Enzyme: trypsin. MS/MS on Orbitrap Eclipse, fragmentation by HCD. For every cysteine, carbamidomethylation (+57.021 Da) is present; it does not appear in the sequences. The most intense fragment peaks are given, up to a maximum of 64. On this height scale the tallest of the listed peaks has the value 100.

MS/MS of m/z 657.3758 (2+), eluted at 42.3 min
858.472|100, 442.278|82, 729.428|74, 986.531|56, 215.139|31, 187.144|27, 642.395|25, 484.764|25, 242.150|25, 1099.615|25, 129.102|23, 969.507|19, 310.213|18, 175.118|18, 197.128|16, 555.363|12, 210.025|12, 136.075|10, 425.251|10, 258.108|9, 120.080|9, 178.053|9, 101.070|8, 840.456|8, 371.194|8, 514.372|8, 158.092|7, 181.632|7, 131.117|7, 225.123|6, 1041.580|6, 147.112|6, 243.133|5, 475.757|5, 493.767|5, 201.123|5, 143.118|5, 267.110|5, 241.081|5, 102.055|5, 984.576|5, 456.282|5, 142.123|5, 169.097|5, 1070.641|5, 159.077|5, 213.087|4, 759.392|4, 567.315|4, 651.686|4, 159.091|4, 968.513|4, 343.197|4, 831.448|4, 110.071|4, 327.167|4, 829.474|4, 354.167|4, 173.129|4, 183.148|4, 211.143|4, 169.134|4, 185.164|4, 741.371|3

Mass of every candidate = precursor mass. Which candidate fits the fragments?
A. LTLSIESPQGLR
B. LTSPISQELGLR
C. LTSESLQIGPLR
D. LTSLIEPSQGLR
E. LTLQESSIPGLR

Option: E; peptide: LTLQESSIPGLR. Number of matched b and y ions: 6 for A, 4 for B, 6 for C, 4 for D and 12 for E.

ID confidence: firm
Peak assignments: 101.070 (Q immonium); 102.055 (E immonium); 158.092 (y1-NH3); 173.129 (internal SI-CO); 175.118 (y1); 183.148 (internal IP-CO); 187.144 (a2); 197.128 (b2-H2O); 201.123 (internal SI); 211.143 (internal IP); 215.139 (b2); 242.150 (internal LQ); 258.108 (internal QE); 310.213 (b3-H2O); 343.197 (internal TLQ); 371.194 (internal LQE); 425.251 (y4-NH3); 442.278 (y4); 456.282 (b4); 484.764 (y9-H2O(2+)); 493.767 (y9(2+)); 555.363 (y5); 567.315 (b5-H2O); 642.395 (y6); 729.428 (y7); 741.371 (b7-H2O); 759.392 (b7); 840.456 (y8-H2O); 858.472 (y8); 968.513 (y9-H2O); 986.531 (y9); 1099.615 (y10)